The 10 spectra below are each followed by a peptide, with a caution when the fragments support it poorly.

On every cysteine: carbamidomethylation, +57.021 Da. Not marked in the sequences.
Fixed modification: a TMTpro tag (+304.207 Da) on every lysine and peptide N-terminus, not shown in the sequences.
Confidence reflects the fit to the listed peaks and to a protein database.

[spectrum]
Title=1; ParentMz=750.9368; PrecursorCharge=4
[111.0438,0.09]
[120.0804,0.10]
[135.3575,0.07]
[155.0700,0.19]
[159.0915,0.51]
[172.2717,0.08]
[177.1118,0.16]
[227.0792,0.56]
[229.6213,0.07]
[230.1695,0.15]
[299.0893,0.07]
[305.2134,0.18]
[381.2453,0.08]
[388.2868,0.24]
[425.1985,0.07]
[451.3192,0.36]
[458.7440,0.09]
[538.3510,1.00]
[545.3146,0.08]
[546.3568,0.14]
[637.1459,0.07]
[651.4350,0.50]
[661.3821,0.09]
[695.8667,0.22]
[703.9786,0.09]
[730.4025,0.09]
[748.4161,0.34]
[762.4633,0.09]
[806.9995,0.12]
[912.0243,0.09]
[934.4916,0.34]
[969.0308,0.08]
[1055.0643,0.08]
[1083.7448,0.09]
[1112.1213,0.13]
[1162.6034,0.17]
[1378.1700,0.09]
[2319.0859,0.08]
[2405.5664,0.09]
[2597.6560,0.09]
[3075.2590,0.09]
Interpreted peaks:
* 451.32 = y1
* 538.35 = y2
* 651.44 = y3
* 546.36 = b2
* 661.38 = b3
* 748.42 = b4
* 934.49 = b5
* 1162.60 = b7
* 969.03 = b11++
* 762.46 = y4-NH3
* 381.25 = y4-H2O++
* 730.40 = b4-H2O
* 159.09 = imm. W
* 305.21 = cleaved tag
Plausible peptides: {"LQDSWLDNLKDTALQISK": "99%"}
Matched intensity: 54% | Precursor neutral mass: 2999.718 Da

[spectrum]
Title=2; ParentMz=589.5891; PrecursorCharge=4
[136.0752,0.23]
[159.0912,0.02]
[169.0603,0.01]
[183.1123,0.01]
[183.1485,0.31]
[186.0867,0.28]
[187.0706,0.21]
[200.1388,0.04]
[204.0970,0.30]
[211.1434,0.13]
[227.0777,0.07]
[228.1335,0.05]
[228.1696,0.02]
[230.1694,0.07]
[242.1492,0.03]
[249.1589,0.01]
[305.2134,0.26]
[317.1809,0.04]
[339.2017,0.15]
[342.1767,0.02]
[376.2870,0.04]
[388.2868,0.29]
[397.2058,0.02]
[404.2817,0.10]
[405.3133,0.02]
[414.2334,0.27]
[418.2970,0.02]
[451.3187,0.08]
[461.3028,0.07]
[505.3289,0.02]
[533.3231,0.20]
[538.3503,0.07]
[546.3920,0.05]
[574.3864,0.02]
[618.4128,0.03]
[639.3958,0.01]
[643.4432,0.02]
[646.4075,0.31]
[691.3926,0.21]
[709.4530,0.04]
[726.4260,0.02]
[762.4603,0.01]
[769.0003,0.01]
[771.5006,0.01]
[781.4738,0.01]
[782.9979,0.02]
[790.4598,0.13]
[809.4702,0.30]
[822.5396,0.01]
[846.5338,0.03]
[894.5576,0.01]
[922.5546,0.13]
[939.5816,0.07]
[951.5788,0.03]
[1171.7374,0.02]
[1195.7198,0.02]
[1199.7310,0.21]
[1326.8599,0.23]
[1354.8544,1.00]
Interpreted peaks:
* 451.32 = y1
* 538.35 = y2
* 639.40 = y3
* 726.43 = y4
* 418.30 = b1
* 505.33 = b2
* 691.39 = b4
* 790.46 = b5
* 762.46 = a5
* 305.21 = cleaved tag
Plausible peptides: {"LSADVINLNINASSTSK": "90%"}
Matched intensity: 13% | Precursor neutral mass: 2354.327 Da

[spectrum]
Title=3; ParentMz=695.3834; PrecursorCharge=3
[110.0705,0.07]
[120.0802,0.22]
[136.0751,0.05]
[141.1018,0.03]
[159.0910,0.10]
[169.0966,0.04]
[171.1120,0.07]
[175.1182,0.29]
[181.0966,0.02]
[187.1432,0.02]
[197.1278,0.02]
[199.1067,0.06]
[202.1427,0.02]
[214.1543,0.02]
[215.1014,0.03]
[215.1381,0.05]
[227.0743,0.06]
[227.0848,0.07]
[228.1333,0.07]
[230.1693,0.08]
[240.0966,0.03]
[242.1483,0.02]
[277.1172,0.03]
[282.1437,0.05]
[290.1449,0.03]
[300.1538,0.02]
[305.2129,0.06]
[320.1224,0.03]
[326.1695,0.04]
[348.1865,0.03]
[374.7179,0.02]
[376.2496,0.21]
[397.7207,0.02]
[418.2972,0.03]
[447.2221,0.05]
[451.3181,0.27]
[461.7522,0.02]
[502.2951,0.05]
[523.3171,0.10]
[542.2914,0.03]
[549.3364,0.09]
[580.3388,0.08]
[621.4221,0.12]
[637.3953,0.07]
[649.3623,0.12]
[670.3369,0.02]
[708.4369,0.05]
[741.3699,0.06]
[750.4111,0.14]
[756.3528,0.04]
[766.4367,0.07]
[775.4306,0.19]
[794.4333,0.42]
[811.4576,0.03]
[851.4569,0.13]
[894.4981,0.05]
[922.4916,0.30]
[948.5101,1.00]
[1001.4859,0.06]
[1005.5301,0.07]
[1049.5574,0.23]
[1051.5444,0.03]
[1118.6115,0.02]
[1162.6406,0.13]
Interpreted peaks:
* 175.12 = y1
* 290.14 = y2
* 502.30 = y4
* 649.36 = y5
* 750.41 = y6
* 851.46 = y7
* 948.51 = y8
* 1049.56 = y9
* 1162.64 = y10
* 376.25 = b1
* 523.32 = b2
* 580.34 = b3
* 794.43 = b5
* 922.49 = b6
* 1118.61 = b8-H2O
* 766.44 = a5
* 894.50 = a6
* 171.11 = internal TP-CO
* 181.10 = internal TP-H2O
* 187.14 = internal LT-CO
* 197.13 = internal LT-H2O
* 199.11 = internal TP
* 214.15 = internal QL-CO
* 215.10 = internal DV
* 215.14 = internal LT
* 228.13 = internal VQ
* 242.15 = internal QL
* 282.14 = internal TPT-H2O
* 300.15 = internal TPT
* 320.12 = internal FGD
* 447.22 = internal PTTF
* 120.08 = imm. F
* 305.21 = cleaved tag
Plausible peptides: {"AFGDVQLTPTTFLVDR": "99%"}
Matched intensity: 69% | Precursor neutral mass: 2083.128 Da

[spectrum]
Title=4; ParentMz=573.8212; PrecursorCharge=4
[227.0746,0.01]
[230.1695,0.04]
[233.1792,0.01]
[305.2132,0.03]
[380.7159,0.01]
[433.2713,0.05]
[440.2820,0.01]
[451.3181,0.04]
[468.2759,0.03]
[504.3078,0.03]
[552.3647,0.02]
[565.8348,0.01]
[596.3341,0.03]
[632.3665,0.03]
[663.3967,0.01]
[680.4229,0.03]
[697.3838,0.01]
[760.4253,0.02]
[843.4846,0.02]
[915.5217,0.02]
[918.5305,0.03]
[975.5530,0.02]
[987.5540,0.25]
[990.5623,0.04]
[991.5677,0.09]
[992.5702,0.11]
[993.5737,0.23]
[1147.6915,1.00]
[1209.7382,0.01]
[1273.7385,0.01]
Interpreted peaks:
* 451.32 = y1
* 1273.74 = y5
* 433.27 = b1
* 504.31 = b2
* 632.37 = b3
* 760.43 = b4
* 1209.74 = y5-CH4SO
* 305.21 = cleaved tag
Plausible peptides: {"QAQQMQENM(+15.99)KK": "75%", "QAQQM(+15.99)QENMKK": "10%"}
Same sequence; the site is what is uncertain.
Precursor neutral mass: 2291.256 Da

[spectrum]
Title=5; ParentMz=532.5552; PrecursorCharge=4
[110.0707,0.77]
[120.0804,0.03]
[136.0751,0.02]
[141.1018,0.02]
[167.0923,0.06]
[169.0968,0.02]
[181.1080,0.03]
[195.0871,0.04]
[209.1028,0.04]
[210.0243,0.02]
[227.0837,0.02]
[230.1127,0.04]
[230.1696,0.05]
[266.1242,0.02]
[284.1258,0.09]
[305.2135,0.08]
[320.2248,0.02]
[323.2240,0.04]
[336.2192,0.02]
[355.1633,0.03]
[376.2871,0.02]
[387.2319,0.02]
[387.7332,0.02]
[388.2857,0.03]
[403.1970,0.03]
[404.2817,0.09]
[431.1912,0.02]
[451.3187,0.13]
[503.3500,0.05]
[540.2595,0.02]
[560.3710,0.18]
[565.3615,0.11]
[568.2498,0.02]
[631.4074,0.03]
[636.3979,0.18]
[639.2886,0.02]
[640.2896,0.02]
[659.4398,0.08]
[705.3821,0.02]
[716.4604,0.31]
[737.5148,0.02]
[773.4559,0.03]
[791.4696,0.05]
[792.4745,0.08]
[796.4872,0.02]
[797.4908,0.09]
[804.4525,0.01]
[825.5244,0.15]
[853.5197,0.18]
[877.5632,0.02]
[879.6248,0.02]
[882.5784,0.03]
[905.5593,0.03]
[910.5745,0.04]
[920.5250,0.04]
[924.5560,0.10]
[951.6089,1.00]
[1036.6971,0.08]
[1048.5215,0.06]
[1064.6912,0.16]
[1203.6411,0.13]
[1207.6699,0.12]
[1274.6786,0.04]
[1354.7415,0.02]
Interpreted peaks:
* 451.32 = y1
* 565.36 = y2
* 636.40 = y3
* 773.46 = y4
* 387.23 = y4++
* 920.53 = y5
* 1203.64 = y8
* 1274.68 = y9
* 404.28 = b1
* 503.35 = b2
* 560.37 = b3
* 659.44 = b4
* 716.46 = b5
* 853.52 = b6
* 924.56 = b7
* 1207.67 = b10
* 1354.74 = b11
* 376.29 = a1
* 825.52 = a6
* 141.10 = internal AP-CO
* 167.09 = internal GH-CO
* 169.10 = internal AP
* 181.11 = internal HA-CO
* 195.09 = internal GH
* 209.10 = internal HA
* 266.12 = internal GHA
* 284.13 = internal PAD
* 355.16 = internal APAD
* 431.19 = internal PADF
* 568.25 = internal PADFH
* 639.29 = internal PADFHA
* 110.07 = imm. H
* 120.08 = imm. F
* 305.21 = cleaved tag
Plausible peptides: {"VVGVGHAPADFHANK": "99%"}
Matched intensity: 61% | Precursor neutral mass: 2126.192 Da

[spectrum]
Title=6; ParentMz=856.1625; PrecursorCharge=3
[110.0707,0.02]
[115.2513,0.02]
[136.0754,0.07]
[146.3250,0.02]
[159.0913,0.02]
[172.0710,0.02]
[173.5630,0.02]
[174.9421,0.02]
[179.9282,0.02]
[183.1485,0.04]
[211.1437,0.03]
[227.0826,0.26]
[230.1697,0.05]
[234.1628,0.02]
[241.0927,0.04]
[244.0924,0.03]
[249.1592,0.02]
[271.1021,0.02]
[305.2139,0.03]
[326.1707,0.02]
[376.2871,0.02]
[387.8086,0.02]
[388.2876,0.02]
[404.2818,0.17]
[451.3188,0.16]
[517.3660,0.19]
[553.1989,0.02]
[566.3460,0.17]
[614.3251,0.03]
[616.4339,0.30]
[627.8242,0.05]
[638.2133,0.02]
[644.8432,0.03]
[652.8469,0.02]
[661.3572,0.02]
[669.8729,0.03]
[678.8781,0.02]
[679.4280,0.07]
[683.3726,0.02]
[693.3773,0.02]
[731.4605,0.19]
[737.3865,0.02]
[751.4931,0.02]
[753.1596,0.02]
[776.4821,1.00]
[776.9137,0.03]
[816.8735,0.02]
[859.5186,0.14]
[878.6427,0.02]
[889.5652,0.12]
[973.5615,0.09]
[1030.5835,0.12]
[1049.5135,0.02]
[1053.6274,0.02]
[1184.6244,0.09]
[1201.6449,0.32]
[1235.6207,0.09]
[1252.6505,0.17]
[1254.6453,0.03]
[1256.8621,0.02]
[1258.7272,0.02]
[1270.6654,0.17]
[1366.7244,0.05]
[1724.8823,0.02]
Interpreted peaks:
* 451.32 = y1
* 566.35 = y2
* 679.43 = y3
* 776.48 = y4
* 889.57 = y5
* 404.28 = b1
* 517.37 = b2
* 616.43 = b3
* 731.46 = b4
* 859.52 = b5
* 1270.67 = b10-H2O
* 376.29 = a1
* 172.07 = internal GN
* 183.15 = internal LP-CO
* 211.14 = internal LP
* 244.09 = internal DQ
* 326.17 = internal PLD
* 136.08 = imm. Y
* 305.21 = cleaved tag
Plausible peptides: {"VLVDQSGNGNLLYLPLDK": "99%"}
Matched intensity: 59% | Precursor neutral mass: 2565.466 Da

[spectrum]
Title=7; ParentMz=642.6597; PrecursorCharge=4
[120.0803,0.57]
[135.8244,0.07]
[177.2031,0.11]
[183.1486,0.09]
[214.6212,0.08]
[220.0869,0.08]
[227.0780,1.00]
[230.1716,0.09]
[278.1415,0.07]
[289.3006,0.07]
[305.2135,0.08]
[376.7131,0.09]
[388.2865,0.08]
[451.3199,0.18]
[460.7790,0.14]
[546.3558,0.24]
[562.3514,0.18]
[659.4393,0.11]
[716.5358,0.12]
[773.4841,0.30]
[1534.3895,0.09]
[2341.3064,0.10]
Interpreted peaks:
* 451.32 = y1
* 546.36 = b3
* 659.44 = b4
* 773.48 = b5
* 562.35 = y2-NH3
* 120.08 = imm. F
* 305.21 = cleaved tag
Plausible peptides: {"IGALNFLEKPIALQK": "90%"}
Matched intensity: 42% | Precursor neutral mass: 2566.610 Da

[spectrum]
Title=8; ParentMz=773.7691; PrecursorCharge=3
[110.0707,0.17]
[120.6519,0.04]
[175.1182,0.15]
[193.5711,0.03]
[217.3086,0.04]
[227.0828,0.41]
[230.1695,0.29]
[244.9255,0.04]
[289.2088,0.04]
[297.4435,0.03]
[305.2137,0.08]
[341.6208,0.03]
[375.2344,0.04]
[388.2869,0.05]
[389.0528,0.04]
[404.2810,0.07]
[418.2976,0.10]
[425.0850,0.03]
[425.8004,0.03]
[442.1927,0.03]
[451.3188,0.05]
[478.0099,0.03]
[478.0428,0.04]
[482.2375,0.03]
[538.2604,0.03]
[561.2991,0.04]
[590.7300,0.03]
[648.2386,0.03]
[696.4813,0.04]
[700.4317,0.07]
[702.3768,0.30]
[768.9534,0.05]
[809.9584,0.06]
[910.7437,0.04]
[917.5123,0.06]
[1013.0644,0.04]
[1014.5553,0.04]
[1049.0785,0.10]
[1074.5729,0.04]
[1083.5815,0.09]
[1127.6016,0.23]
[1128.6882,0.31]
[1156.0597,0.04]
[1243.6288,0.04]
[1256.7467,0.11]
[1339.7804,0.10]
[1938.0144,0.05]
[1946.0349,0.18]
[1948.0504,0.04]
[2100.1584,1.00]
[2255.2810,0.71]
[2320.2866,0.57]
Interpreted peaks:
* 175.12 = y1
* 375.23 = y3
* 702.38 = y6
* 418.30 = b1
* 425.80 = b2++
* 1128.69 = b4
* 1256.75 = b5
* 1127.60 = y10-CH4SO
* 1339.78 = b6-CH4SO
* 1014.56 = b12-H2O++
* 305.21 = cleaved tag
Plausible peptides: {"LKYDQM(+15.99)ITPTETVR": "95%"}
Matched intensity: 24% | Precursor neutral mass: 2318.285 Da

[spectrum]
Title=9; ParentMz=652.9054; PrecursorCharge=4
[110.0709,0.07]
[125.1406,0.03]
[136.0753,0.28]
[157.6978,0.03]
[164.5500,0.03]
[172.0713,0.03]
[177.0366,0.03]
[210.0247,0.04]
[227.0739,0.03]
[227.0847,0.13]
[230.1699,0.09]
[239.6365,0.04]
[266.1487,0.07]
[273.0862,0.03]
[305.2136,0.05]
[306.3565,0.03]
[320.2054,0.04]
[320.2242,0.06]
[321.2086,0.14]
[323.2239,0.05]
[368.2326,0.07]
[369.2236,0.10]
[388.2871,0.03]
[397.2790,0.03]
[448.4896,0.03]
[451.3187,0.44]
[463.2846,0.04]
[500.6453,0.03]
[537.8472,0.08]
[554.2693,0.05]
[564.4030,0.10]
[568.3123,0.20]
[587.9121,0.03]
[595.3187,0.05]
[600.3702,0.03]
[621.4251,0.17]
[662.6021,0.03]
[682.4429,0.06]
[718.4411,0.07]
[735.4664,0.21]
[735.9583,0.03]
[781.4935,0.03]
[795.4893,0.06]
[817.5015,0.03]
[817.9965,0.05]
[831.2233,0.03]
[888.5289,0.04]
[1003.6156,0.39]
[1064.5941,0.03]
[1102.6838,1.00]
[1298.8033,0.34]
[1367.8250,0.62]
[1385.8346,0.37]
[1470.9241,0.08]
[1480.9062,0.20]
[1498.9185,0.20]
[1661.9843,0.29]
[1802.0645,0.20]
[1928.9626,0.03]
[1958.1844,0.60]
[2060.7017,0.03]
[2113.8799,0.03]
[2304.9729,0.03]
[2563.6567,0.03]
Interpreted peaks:
* 451.32 = y1
* 564.40 = y2
* 621.43 = y3
* 735.47 = y4
* 368.23 = y4++
* 1003.62 = b3
* 1102.68 = b4
* 600.37 = b5++
* 1298.80 = b6
* 1385.83 = b7
* 1498.92 = b8
* 1661.98 = b9
* 718.44 = y4-NH3
* 817.50 = y5-NH3
* 1367.83 = b7-H2O
* 1480.91 = b8-H2O
* 1470.92 = a8
* 172.07 = internal NG
* 110.07 = imm. H
* 136.08 = imm. Y
* 305.21 = cleaved tag
Plausible peptides: {"KEHVPVSIYLVNGIK": "99%"}
Matched intensity: 64% | Precursor neutral mass: 2607.592 Da

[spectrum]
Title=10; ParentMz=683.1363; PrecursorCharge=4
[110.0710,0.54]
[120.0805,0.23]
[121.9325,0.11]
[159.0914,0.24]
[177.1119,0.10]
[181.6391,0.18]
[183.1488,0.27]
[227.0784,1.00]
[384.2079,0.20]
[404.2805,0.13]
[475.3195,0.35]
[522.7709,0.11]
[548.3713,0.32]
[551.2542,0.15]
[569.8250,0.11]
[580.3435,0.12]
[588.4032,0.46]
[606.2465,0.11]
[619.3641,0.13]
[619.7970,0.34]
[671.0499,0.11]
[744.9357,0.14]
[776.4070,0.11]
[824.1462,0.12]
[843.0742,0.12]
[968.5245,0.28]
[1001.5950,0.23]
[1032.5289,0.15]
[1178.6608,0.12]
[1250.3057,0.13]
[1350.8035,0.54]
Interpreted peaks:
* 776.41 = y7
* 1032.53 = y10
* 404.28 = b1
* 475.32 = b2
* 588.40 = b3
* 1001.60 = b8
* 569.83 = b9++
* 619.36 = b10++
* 1350.80 = b11
* 671.05 = b18+++
* 968.52 = y10-CH4SO
* 1178.66 = y12-CH4SO
* 110.07 = imm. H
Plausible peptides: {"VALVGDAAHVIHPLAGQGM(+15.99)NLGLR": "90%"}
Matched intensity: 45% | Precursor neutral mass: 2728.516 Da

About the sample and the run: Digested with trypsin. Run on Orbitrap Exploris 480. The peak lists were processed by MaxQuant, which moves fragments of known charge to their 1+ m/z.